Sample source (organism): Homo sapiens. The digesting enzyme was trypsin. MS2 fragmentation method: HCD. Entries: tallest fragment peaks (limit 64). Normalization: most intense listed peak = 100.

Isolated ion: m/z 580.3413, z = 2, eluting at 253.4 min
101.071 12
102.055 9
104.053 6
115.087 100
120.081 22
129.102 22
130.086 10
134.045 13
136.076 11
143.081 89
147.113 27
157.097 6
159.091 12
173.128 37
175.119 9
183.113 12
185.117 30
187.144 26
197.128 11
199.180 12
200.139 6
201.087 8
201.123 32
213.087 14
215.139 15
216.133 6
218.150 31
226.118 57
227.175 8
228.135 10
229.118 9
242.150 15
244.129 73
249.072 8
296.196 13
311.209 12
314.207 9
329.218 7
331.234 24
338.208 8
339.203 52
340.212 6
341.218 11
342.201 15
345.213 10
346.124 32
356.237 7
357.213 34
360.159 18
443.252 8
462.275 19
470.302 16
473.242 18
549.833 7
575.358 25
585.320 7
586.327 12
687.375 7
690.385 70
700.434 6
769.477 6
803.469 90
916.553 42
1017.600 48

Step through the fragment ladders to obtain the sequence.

The precursor's neutral mass is 1158.668 Da, given m/z 580.3413 and charge 2+.

y-ion ladder, read starting at the C-terminus, from H2O plus a proton (19.018):
y1 147.113: +128.095 = K
y2 218.150: +71.037 = A
y3 331.234: +113.084 = L/I
y4 462.275: +131.041 = M
y5 575.358: +113.083 = L/I
y6 690.385: +115.027 = D
y7 803.469: +113.084 = L/I
y8 916.553: +113.084 = L/I
y9 1017.600: +101.047 = T
How far from the last y ion to MH+? 142.08 = tentatively A + A

The b series goes from the N-terminus, and its starting value is a proton (1.007):
b ion 143.081: +142.074 = tentatively A + A
b ion 244.129: +101.048 = T
b ion 357.213: +113.084 = L/I
b ion 470.302: +113.089 = L/I
b ion 585.320: +115.018 = D

That gives [142.074 Da]TLLDLMLAK; these steps do not settle the rest. L stands for leucine or isoleucine, which have the same mass.

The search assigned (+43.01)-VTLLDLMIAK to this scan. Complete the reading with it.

The gap of 142.074 is (+43.01)-V, calculated 142.074.
Calculated mass 1158.668 Da; observed 1158.668 Da.

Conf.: 99%
Annotated peaks: imm M (104.053), a1+ (115.087), y1-H2O+ (129.102), y1-NH3+ (130.086), b1+ (143.081), y1+ (147.113), int. TL-CO (187.144), int. TL-H2O (197.128), int. LL-CO (199.180), y2-H2O+ (200.139), y2-NH3+ (201.123), int. TL (215.139), a2+ (216.133), y2+ (218.150), b2-H2O+ (226.118), int. LL (227.175), int. LD (229.118), b2+ (244.129), y3-NH3+ (314.207), a3+ (329.218), y3+ (331.234), b3-H2O+ (339.203), int. LLD (342.201), b3+ (357.213), int. DLM (360.159), int. TLLD (443.252), y4+ (462.275), b4+ (470.302), int. LDLM (473.242), y5+ (575.358), b5+ (585.320), y6+ (690.385), y7+ (803.469), y8+ (916.553), y9+ (1017.600)